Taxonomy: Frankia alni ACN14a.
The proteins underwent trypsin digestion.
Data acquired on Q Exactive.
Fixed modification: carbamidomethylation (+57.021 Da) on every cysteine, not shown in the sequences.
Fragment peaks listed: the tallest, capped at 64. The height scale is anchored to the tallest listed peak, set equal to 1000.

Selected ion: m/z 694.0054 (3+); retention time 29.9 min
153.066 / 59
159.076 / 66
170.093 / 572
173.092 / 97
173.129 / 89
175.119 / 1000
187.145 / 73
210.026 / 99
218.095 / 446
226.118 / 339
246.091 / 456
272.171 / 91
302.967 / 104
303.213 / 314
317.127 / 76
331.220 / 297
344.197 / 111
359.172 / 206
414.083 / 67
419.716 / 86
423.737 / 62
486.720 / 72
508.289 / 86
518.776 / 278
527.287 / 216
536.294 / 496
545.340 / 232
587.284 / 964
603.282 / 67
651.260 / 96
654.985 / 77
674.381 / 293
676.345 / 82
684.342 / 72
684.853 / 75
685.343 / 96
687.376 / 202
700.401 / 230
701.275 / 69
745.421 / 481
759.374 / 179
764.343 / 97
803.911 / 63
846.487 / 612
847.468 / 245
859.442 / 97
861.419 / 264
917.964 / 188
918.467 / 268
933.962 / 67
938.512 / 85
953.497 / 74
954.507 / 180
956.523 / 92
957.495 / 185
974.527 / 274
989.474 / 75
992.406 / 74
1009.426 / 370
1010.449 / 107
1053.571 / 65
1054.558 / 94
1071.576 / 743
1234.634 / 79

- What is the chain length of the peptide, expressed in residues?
  It has 17 residues.

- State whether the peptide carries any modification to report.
  Nope.

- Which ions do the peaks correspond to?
  175.119: y1
303.213: y2
545.340: y4
674.381: y5
745.421: y6
423.737: y7^2
974.527: y8
1071.576: y9
536.294: y9^2
1234.634: y10
803.911: y13^2
861.419: y14^2
917.964: y15^2
246.091: b2
359.172: b3
1009.426: b8
956.523: y8-H2O
957.495: y8-NH3
1053.571: y9-H2O
1054.558: y9-NH3
527.287: y9-H2O^2
992.406: b8-NH3
218.095: a2
173.092: TA internal
226.118: PQ internal
918.467: y15^2+i

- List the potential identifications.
  NMIDKDEYPQTAELEKR
Confidence in the match: 99%

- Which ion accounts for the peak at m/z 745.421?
  m/z 745.421 corresponds to y6, i.e. the last 6 residues (AELEKR), charge 1+.

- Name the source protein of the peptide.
  Glutamate decarboxylase (gadB, Q0RTP2), residues 87 to 103.

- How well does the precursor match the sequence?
  Theory gives m/z 694.0054; the error is then 0.0 ppm.